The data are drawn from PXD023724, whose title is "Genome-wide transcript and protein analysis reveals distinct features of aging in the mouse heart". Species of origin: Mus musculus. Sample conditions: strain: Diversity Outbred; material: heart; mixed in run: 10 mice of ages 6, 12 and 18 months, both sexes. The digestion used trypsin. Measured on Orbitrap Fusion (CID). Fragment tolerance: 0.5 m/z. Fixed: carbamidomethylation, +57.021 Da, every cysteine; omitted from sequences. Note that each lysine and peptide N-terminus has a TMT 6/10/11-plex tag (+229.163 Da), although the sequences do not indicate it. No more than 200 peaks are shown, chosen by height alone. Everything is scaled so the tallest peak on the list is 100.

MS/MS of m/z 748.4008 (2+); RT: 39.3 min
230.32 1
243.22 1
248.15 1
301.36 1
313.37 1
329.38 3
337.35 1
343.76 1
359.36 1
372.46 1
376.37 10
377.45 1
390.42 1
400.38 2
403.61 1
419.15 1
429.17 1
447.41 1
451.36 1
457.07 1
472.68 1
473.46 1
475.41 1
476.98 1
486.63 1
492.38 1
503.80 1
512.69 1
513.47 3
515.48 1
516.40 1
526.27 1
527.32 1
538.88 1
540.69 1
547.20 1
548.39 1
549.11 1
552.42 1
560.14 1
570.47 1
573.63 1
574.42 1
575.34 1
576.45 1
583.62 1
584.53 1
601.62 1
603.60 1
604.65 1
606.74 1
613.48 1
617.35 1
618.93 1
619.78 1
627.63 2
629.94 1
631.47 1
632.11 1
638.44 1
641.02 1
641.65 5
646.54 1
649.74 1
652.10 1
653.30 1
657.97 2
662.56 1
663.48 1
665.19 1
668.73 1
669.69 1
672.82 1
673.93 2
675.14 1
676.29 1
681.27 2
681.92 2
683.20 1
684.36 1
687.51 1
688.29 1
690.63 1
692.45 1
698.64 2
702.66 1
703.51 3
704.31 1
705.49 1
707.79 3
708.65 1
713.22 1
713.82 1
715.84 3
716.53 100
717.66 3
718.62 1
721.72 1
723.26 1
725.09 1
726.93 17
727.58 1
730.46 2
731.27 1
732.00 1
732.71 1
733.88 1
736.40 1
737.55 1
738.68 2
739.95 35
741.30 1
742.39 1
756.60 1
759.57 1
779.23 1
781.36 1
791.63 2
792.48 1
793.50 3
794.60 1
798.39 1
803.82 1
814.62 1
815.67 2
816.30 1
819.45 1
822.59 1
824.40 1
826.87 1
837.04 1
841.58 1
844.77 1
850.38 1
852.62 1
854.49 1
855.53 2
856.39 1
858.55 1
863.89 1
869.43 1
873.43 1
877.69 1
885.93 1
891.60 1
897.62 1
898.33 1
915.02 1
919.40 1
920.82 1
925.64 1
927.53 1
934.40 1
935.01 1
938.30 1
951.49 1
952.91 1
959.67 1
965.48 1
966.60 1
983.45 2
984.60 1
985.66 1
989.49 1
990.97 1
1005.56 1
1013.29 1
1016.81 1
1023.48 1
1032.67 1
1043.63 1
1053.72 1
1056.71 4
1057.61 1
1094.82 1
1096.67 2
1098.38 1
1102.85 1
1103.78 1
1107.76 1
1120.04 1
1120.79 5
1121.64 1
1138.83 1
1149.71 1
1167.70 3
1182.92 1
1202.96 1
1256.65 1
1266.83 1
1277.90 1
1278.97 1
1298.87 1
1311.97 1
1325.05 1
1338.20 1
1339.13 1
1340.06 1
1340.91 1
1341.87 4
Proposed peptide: VALQGCM[Oxidation]DK
Confidence in the match: 0.99
PTMs: oxidation on M7 | Monoisotopic mass: 1494.7940 Da | Precursor error: -4.7 ppm | Explained intensity: 12% | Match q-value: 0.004 | Protein: Very long-chain specific acyl-CoA dehydrogenase, mitochondrial (Acadvl, P50544) | Residues: 473-481 | Measured neutral mass: 1494.787 Da | Cleavage: one end was not made by the enzyme | Residues whose order the peaks leave open: G5-D8
Interpreted peaks: {"329.38": "b(1)", "376.37": "y(1)", "377.45": "y(1) isotope", "400.38": "b(2)", "513.47": "b(3)", "641.65": "b(4)", "855.53": "y(5)", "856.39": "y(5) isotope", "1096.67": "y(7)", "1120.79": "b(8)", "1121.64": "b(8) isotope", "1167.70": "y(8)"}